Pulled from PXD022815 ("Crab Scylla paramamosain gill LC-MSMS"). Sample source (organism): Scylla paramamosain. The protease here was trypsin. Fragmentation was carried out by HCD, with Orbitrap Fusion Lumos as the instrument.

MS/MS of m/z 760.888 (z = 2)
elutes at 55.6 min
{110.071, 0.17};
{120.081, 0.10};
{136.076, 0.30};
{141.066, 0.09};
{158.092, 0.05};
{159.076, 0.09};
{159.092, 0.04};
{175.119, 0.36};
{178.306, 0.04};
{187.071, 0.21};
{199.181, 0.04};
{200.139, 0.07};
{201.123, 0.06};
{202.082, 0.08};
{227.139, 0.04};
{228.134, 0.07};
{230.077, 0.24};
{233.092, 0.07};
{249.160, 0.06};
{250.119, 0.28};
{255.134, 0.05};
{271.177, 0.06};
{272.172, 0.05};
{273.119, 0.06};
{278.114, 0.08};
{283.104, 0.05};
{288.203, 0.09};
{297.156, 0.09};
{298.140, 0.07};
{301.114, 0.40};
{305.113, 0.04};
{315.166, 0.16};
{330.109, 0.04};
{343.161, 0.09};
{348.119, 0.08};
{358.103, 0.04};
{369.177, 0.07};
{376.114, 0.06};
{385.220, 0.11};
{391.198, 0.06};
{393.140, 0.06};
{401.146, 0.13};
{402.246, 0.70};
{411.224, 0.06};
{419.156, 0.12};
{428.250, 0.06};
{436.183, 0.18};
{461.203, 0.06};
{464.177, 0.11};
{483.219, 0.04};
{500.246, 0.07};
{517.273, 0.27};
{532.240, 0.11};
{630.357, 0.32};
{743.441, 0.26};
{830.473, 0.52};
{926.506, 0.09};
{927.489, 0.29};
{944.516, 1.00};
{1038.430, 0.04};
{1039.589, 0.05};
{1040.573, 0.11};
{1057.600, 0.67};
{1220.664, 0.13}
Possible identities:
1) ADNYLNSLIDNIR | 99%
Modified residues: none; Molecular formula: C65H105N19O23; Share of listed intensity explained: 82%; Bonds covered: 11 of 12; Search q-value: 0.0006; Order not shown by the fragments: A1-D2
Ion assignments: y1 175.119, y2 288.203, y3 402.246, y4 517.273, y5 630.357, y6 743.441, y7 830.473, y8 944.516, y9 1057.600, y10 1220.664, b2 187.071, b3 301.114, b4 464.177, y1-NH3 158.092, y2-NH3 271.177, y3-NH3 385.220, y4-NH3 500.246, y8-H2O 926.506, y8-NH3 927.489, y9-H2O 1039.589, y9-NH3 1040.573, b3-H2O 283.104, a2 159.076, a3 273.119, a4 436.183, internal LN-CO 200.139, internal SL 201.123, internal NS 202.082, internal LN 228.134, internal DN 230.077, internal NY-CO 250.119, internal NY 278.114, internal LNS-H2O 297.156, internal LNS 315.166, internal IDN 343.161, internal NYL 391.198, internal DNY 393.140, internal LNSL 428.250, Y immonium 136.076